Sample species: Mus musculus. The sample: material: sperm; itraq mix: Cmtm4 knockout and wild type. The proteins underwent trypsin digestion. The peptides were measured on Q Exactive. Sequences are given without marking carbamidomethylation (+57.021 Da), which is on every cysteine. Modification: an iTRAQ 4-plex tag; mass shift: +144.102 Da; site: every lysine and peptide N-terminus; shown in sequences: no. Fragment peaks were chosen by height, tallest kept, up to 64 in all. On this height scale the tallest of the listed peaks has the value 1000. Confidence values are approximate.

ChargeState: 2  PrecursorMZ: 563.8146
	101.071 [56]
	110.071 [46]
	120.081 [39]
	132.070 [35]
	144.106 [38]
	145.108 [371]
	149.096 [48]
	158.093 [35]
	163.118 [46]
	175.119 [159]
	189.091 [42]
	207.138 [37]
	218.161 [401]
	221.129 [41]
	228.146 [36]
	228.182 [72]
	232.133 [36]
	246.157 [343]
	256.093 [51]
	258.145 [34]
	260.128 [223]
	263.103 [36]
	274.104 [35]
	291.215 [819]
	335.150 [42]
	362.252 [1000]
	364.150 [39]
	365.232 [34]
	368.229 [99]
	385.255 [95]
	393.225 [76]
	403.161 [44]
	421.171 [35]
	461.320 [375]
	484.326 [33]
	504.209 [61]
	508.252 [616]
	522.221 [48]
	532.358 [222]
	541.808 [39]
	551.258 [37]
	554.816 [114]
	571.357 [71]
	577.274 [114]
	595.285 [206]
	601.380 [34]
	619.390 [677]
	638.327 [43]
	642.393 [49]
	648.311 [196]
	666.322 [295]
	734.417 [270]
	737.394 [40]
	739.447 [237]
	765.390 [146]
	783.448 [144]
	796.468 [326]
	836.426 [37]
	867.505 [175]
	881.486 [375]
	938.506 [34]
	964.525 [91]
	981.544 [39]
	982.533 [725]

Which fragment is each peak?
y1 291.22; y2 362.25; y3 461.32; y4 532.36; y5 619.39; y6 734.42; y7 881.49; b1 246.16; b2 393.23; b3 508.25; b4 595.29; b5 666.32; b6 765.39; b7 836.43; y5-H2O 601.38; b4-H2O 577.27; b5-H2O 648.31; a1 218.16; a2 365.23; a5 638.33; a6 737.39; precursor-H2O²⁺ 554.82; internal DSA-H2O 256.09; internal SAV 258.15; internal FD 263.10; internal DSA 274.10; internal FDSA 421.17; immonium F 120.08; intact tag 145.11

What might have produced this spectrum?
TFDSAVAK (0.90)

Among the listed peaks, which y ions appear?
y1, y2, y3, y4, y5, y6 and y7.

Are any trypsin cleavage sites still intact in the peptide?
Missed sites: 0.

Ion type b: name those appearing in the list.
b1, b2, b3, b4, b5, b6 and b7.